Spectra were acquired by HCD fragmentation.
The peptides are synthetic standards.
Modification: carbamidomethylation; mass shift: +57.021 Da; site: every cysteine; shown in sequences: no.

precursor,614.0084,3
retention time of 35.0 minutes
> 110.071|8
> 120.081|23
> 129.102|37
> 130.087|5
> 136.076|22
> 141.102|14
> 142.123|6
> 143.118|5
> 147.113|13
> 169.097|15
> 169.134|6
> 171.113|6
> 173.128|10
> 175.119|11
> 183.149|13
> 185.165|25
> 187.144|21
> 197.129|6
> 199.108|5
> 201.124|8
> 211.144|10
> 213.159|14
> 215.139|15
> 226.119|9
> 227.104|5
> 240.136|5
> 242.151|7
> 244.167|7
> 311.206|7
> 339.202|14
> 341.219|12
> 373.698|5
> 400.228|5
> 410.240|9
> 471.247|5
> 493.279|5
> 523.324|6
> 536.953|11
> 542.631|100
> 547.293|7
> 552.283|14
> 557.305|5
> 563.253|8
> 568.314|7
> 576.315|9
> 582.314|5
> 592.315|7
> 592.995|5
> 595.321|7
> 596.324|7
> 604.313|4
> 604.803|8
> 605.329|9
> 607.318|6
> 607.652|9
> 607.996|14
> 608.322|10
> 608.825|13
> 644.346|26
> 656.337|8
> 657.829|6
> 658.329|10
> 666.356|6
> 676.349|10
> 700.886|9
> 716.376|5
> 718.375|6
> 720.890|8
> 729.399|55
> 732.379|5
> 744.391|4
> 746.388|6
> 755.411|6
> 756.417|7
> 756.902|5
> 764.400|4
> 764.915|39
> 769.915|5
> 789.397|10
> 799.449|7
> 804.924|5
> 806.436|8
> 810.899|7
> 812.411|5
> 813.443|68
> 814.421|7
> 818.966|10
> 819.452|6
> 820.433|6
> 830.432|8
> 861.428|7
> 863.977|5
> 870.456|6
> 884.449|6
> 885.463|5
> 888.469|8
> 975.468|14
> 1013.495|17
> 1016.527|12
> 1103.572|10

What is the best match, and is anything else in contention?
{"LTPAGLAIKNGQLECVR": "99%"}

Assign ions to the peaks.
y1 = 175.119, y4 = 563.253, y5 = 676.349, y7 = 861.428, y8 = 975.468, y9 = 1103.572, y9^2 = 552.283, y10^2 = 608.825, y11^2 = 644.346, y12^2 = 700.886, y13^2 = 729.399, y14^2 = 764.915, y15^2 = 813.443, y15^3 = 542.631, y16^2 = 863.977, y16^3 = 576.315, b2 = 215.139, y5-H2O = 658.329, y13-NH3^2 = 720.890, y14-NH3^2 = 756.417, y15-NH3^2 = 804.924, b2-H2O = 197.129, a2 = 187.144, precursor-H2O^3 = 607.996, precursor-NH3^3 = 608.322, int PAG = 226.119, int AGL = 242.151, int PAGL = 339.202, int PAGLA = 410.240, int PAGLAI = 523.324